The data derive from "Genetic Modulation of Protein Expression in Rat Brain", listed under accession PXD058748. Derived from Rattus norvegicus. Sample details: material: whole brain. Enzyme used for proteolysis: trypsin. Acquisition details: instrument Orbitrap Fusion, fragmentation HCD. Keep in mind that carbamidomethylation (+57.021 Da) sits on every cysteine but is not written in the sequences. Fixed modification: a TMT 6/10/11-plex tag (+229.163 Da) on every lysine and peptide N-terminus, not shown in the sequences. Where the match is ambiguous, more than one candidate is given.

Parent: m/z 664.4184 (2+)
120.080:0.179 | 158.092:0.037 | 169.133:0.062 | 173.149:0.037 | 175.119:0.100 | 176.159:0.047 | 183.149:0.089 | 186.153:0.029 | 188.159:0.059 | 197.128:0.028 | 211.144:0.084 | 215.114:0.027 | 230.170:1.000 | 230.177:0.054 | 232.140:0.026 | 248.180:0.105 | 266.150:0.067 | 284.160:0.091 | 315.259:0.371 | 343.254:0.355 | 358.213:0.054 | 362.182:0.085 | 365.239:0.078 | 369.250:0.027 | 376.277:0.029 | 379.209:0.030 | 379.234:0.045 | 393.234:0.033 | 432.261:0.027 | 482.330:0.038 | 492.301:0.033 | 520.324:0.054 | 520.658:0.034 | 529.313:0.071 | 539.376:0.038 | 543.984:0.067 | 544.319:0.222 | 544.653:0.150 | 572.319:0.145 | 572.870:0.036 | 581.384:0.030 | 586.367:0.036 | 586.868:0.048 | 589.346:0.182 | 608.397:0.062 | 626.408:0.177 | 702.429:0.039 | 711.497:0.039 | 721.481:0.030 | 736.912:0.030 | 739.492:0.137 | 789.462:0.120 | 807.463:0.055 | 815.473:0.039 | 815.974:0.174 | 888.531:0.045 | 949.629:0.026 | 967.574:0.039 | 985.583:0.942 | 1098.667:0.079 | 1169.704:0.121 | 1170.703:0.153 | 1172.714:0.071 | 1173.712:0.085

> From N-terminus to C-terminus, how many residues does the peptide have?
The peptide has 10 residues.

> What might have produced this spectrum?
LPVSIPLFGR (99%)

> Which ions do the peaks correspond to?
y1 +R 175.12, y2 +G 232.14, y3 +F 379.21, y5 +PL 589.35, y6 +I 702.43, y7 +S 789.46, y8 +V 888.53, y9 +P 985.58, b1 +L 343.25, b3 +PV 539.38, b4 +S 626.41, b5 +I 739.49, b7 +PL 949.63, y1-17 158.09, y2-17 215.11, y3-17 362.18, y5-17 572.32, y9-18 967.57, b4-18 608.40, b5-18 721.48, a1 315.26, a5 711.50, int(PV-28) 169.13, int(IP-28) 183.15, int(PV) 197.13, int(IP) 211.14, int(PVS-18) 266.15, int(PVS) 284.16, int(PLF) 358.21, immonium F 120.08, tag ion 230.17

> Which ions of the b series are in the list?
b1, b3, b4, b5 and b7.

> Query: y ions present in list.
y1, y2, y3, y5, y6, y7, y8 and y9.

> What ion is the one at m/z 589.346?
Peak at m/z 589.346, assigned y5: the last 5 residues (PLFGR), charge 1+.

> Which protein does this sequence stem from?
Proline-rich protein 7 (Prr7, P0C6T3), residues 256 to 265.